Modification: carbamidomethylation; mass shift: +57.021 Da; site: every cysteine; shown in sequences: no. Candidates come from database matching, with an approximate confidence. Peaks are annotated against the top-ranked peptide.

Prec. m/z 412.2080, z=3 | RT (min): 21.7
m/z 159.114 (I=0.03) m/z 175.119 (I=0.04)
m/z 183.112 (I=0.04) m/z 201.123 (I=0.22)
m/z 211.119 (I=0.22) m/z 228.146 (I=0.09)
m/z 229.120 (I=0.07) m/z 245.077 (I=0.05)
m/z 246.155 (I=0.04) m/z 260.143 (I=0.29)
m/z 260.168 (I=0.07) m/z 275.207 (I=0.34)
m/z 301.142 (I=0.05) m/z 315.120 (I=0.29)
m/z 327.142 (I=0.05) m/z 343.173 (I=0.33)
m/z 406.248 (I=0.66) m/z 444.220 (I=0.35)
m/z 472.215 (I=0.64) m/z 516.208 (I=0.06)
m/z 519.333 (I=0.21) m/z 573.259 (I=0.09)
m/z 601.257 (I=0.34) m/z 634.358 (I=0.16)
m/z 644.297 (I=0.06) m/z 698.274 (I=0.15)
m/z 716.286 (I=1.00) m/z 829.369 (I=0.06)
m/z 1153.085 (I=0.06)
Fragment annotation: 275.207 = y2; 406.248 = y3; 519.333 = y4; 260.168 = y4 2+; 634.358 = y5; 472.215 = b5; 601.257 = b6; 716.286 = b7; 829.369 = b8; 698.274 = b7-H2O; 245.077 = internal-ED; 260.143 = internal-MK
Candidate: MATPAEDLMKK [80%]
Observed mass: 1233.602 Da

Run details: Digest: trypsin. The instrument in this experiment was Q Exactive.